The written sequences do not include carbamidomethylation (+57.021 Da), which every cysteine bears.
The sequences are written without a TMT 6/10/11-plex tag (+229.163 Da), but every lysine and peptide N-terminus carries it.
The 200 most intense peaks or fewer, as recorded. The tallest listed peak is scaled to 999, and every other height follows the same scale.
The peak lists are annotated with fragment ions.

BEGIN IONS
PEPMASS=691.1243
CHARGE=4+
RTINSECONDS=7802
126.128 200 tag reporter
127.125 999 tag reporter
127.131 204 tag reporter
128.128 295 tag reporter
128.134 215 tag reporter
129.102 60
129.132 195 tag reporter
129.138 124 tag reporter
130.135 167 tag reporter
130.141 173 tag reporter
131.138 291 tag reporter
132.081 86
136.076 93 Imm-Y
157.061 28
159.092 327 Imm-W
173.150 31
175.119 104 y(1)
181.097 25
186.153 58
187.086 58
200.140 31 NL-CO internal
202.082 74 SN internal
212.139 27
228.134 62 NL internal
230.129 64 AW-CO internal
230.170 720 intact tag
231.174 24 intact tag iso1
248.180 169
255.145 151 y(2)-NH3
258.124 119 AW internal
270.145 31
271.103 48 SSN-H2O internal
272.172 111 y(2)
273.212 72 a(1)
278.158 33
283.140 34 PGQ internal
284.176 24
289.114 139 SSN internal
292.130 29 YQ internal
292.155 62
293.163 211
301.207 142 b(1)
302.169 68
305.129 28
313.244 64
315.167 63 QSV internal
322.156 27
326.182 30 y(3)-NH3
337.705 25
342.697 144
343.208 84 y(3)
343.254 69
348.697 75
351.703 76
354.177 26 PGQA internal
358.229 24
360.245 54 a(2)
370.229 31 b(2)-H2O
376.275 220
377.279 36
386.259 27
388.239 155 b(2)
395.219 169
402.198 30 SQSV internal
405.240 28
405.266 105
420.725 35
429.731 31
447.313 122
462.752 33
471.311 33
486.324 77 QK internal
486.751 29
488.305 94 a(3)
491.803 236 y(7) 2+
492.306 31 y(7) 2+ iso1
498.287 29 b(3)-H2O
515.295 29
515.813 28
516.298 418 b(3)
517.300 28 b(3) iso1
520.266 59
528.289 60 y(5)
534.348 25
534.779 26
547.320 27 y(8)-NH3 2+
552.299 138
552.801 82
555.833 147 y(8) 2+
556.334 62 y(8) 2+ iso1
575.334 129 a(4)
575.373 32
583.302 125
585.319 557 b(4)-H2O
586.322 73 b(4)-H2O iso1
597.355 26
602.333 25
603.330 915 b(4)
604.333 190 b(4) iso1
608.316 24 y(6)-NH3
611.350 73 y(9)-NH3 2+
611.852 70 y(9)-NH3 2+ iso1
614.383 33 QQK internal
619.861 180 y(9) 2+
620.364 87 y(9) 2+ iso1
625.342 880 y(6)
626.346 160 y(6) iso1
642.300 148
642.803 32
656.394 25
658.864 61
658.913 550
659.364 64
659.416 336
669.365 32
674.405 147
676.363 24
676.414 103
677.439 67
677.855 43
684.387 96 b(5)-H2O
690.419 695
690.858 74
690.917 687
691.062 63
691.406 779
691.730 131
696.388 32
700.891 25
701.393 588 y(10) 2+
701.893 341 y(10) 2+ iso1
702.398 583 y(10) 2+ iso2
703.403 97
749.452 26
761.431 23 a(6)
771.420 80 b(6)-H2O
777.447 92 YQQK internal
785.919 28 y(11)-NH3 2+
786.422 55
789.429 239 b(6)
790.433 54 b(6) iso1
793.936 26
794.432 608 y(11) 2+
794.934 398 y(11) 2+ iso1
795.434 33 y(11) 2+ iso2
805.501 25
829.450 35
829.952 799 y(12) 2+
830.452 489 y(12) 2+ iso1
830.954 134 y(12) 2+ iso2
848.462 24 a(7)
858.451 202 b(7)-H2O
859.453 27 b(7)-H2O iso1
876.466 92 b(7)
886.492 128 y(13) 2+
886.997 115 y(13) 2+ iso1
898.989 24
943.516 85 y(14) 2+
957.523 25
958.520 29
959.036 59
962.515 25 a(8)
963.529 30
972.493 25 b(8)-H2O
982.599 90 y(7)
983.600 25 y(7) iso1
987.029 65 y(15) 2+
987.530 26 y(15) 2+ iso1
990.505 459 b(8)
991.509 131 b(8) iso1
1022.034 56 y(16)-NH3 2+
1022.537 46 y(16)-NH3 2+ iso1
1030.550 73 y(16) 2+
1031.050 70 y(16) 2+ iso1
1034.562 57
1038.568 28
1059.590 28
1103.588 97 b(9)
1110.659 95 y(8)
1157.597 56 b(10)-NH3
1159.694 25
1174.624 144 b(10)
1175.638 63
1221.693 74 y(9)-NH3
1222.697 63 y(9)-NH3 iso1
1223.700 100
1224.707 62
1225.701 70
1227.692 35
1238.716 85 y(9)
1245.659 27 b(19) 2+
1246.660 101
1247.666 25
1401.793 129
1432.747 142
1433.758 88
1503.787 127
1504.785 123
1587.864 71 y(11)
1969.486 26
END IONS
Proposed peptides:
* ASQSVSSNLAWYQQKPGQAPR	99%
PTMs: only the fixed ones | Precursor mass error: -1.2 ppm | Observed mass: 2760.468 Da

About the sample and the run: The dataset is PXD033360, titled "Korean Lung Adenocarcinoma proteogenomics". Taxon: Homo sapiens. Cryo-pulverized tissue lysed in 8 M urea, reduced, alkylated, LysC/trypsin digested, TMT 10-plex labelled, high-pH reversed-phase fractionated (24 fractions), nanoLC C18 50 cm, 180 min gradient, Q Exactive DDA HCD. Conditions of this sample: material: lung tissue; clinical group: never-smoker lung adenocarcinoma without EGFR or ALK alteration; extract: tryptic peptides, high-pH reversed-phase fraction, global proteome; fraction: 10. enzyme=trypsin. Instrument and fragmentation method: Q Exactive, HCD.